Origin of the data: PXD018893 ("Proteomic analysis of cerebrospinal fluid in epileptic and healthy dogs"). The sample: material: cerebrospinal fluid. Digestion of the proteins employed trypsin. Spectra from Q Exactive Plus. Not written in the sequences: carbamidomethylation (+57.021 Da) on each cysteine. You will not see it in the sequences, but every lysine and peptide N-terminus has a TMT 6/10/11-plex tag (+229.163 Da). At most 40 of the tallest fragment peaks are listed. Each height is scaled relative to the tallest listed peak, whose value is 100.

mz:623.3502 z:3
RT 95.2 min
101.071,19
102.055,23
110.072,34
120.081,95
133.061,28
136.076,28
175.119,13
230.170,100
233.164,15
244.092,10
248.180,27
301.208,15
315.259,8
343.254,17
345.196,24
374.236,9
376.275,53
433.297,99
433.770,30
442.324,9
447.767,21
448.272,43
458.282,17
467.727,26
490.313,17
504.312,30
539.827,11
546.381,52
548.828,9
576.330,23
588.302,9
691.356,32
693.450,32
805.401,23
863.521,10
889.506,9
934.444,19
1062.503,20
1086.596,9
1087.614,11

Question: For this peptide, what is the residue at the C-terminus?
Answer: K (lysine).

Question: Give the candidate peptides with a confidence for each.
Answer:
  AFQDNEQLFLGK - almost certain, 99%

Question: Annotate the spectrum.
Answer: 230.170 is tag ion, 433.297 is y2, 120.081 is imm F, 376.275 is y1, 546.381 is y3, 448.272 is b2, 691.356 is b4, 693.450 is y4, 102.055 is imm E, 805.401 is b5, 576.330 is b3, 1062.503 is b7, 101.071 is imm Q, 934.444 is b6, 301.208 is b1, 244.092 is QD internal

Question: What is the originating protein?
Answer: Albumin (ALB, P49822), residues 150 to 161.